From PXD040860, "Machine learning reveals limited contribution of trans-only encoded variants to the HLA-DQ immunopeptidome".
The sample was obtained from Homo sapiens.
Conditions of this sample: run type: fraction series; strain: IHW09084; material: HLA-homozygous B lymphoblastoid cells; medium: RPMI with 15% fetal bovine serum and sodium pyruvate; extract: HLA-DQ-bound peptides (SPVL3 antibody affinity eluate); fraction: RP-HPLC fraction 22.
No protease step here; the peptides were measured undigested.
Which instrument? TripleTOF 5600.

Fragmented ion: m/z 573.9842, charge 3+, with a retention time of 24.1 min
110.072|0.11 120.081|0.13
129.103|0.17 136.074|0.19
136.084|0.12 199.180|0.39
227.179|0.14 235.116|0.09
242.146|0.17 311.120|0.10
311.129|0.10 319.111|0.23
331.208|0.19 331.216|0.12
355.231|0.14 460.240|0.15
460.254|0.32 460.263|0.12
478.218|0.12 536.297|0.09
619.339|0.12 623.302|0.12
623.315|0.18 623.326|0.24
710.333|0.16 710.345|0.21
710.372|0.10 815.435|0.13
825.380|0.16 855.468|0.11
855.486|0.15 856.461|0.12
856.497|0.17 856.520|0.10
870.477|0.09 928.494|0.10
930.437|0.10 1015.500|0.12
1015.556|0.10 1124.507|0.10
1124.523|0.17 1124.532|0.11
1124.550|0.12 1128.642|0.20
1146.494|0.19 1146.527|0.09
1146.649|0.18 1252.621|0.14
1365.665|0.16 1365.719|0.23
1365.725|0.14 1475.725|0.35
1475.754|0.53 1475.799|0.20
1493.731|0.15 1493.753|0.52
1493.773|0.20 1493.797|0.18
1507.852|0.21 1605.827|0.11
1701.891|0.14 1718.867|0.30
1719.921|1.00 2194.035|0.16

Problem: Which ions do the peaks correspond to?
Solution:
1719.921  parent
1475.754  y_13-18
1493.753  y_13
199.180  a_2
460.254  y_4
1365.719  y_12
710.345  y_6
136.074  immonium Y
331.208  y_3
623.315  y_5
1124.523  y_10
825.380  y_7
227.179  b_2
1252.621  y_11
355.231  b_3

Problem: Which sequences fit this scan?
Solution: LLQLKGLEDSYEGRV [firm]

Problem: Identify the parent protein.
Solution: Putative phospholipase B-like 2 (PLBD2, Q8NHP8), residues 186 to 200.

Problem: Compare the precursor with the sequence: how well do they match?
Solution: The theoretical value, m/z 573.9807, yields a relative error of +6.1 ppm.

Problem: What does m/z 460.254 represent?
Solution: m/z 460.254 is labelled y_4, which refers to the last 4 residues (EGRV), charge 1+.